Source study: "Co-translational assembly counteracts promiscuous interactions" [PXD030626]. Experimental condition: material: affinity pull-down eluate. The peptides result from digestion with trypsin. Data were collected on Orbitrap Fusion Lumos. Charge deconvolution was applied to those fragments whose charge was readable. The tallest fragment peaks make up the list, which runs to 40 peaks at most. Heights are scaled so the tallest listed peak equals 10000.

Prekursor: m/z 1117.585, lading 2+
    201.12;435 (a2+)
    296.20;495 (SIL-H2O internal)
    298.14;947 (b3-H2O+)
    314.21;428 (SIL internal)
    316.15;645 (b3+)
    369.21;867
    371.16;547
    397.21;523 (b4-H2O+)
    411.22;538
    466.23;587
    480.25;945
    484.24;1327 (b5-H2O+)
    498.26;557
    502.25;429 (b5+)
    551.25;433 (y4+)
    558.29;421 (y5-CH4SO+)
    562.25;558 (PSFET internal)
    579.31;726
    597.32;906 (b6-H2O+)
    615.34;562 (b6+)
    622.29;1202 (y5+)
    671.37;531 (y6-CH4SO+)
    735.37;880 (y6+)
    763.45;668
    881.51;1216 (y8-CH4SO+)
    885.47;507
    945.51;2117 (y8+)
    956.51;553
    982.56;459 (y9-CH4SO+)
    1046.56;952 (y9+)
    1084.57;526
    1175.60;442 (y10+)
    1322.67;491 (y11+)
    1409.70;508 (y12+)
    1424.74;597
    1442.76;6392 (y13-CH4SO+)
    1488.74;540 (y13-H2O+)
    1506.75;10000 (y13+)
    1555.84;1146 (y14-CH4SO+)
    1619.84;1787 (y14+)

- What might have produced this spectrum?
  1) LDSVSILPSFETPILAQM[Oxidation]EK (prob. 99%)